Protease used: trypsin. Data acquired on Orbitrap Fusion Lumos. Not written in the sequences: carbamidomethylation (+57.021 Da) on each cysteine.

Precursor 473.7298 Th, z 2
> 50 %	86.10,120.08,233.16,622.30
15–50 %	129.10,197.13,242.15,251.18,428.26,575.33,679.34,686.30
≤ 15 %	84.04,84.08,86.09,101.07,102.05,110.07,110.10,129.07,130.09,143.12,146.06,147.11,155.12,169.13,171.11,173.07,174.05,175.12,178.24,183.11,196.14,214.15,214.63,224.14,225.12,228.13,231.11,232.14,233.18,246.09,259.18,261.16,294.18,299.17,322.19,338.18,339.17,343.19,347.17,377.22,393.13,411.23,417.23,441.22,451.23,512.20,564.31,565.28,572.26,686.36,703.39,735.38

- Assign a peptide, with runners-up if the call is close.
  * FIGGMM(ox)FK - 90%
* FIGGM(ox)MFK - 5%

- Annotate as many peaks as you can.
  84.08: Imm-K-NH3 | 86.10: Imm-L/I | 120.08: Imm-F | 129.10: y1-H2O | 130.09: y1-NH3 | 147.11: y1 | 228.13: int(IGG) | 233.16: a2 | 246.09: int(GGM) | 261.16: b2 | 294.18: y2 | 377.22: y3-CH4SO | 393.13: int(GGMM(ox)) | 441.22: y3 | 565.28: y5-CH4SO | 572.26: y4 | 622.30: y6-CH4SO | 686.30: y6 | 735.38: y7-CH4SO